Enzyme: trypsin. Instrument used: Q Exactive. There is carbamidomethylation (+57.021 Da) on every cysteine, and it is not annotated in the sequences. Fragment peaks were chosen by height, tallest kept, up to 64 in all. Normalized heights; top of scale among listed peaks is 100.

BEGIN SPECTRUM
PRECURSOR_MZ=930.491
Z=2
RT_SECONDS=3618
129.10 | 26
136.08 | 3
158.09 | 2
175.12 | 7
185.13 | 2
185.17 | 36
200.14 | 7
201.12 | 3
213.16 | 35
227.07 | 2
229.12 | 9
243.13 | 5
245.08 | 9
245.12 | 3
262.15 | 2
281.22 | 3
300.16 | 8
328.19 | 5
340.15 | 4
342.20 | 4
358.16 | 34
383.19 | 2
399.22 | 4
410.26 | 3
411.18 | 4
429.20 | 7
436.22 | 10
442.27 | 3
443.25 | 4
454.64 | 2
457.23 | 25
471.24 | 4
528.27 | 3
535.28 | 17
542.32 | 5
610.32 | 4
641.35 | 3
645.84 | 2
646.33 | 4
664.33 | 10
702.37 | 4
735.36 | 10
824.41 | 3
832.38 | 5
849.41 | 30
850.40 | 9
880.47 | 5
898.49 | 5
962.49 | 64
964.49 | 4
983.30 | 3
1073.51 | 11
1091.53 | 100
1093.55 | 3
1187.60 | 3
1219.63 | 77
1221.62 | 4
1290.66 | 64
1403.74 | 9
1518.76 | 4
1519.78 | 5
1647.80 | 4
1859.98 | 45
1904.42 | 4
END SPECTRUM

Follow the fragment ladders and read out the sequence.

Charge 2+ and m/z 930.491 put the neutral mass of the precursor at 1858.967 Da.

From a start of water plus a proton (19.018), the y ions read from the C-terminal end:
y1 175.12: +156.10 = R
y2 262.15: +87.03 = S
y4 436.22: +174.07 = tentatively S + S
y5 535.28: +99.06 = V
y6 664.33: +129.05 = E
y7 735.36: +71.03 = A
y8 849.41: +114.05 = N
y9 962.49: +113.08 = L/I
y10 1091.53: +129.04 = E
y11 1219.63: +128.10 = K
y12 1290.66: +71.03 = A
y13 1403.74: +113.08 = L/I
y14 1518.76: +115.02 = D
y15 1647.80: +129.04 = E
Subtracting the last y ion from MH+: 212.17 = unidentified residues

Reading from the N-terminal end, the b series starts at a proton (1.007):
b2 213.16: +212.15 = a gap, perhaps L/I + V
b3 342.20: +129.04 = E
b4 457.23: +115.03 = D
b6 641.35: +184.12 = a gap, perhaps A + L/I
b8 898.49: +257.14 = a gap, perhaps E + K, or R + T

What the steps support is [212.15]EDLAKELNAEV[174.07]SR; they leave the rest open. Any L could be I.

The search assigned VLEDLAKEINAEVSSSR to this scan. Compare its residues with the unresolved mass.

VL accounts for the 212.15 gap (calc. 212.152).
SS accounts for the 174.07 gap (calc. 174.064).
Its calculated mass is 1858.964 Da, and the precursor gives 1858.967.

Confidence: 99%
Peak identities: y1 = 175.12, y2 = 262.15, y4 = 436.22, y5 = 535.28, y6 = 664.33, y7 = 735.36, y8 = 849.41, y9 = 962.49, y10 = 1091.53, y11 = 1219.63, y11++ = 610.32, y12 = 1290.66, y12++ = 645.84, y13 = 1403.74, y13++ = 702.37, y14 = 1518.76, y15 = 1647.80, y15++ = 824.41, b2 = 213.16, b3 = 342.20, b4 = 457.23, b6 = 641.35, b8 = 898.49, y1-NH3 = 158.09, y2-NH3 = 245.12, y8-NH3 = 832.38, y10-H2O = 1073.51, b8-H2O = 880.47, a2 = 185.17, parent = 1859.98, int. LA = 185.13, int. AK = 200.14, int. DL-CO = 201.12, int. ED-H2O = 227.07, int. DL = 229.12, int. LE = 243.13, int. ED = 245.08, int. DLA = 300.16, int. LED-H2O = 340.15, int. LED = 358.16, int. EDLA = 429.20, int. LAKE = 442.27, int. LEDL = 471.24, y14 isotope = 1519.78